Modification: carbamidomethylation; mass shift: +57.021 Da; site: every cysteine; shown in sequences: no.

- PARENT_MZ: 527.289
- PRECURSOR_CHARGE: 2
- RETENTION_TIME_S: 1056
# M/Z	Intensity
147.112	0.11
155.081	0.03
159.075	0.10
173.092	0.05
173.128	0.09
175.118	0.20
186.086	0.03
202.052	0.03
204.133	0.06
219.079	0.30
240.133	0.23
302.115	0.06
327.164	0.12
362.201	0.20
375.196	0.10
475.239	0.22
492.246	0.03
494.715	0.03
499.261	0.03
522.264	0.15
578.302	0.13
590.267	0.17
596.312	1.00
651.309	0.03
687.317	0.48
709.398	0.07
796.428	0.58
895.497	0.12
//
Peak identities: 147.112 [y1 +K], 204.133 [y2 +G], 362.201 [y4 +GT], 499.261 [y5 +H], 596.312 [y6 +P], 709.398 [y7 +L], 796.428 [y8 +S], 895.497 [y9 +V], 159.075 [b2 +GT], 375.196 [b8^2+], 578.302 [y6-18], 240.133 [b3-18], 327.164 [b4-18]
Best match: GTVSLPHGTGK (confidence 99%)
Share of listed intensity explained: 60%
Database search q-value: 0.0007
Observed mass: 1052.563 Da

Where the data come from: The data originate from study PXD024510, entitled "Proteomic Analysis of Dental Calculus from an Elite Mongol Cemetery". Experimental condition: organism: Homo sapiens; material: dental calculus (archaeological); extract: SP3 protein extraction, trypsin digest. Enzyme used for proteolysis: trypsin. Mass spectrometer used: Q Exactive.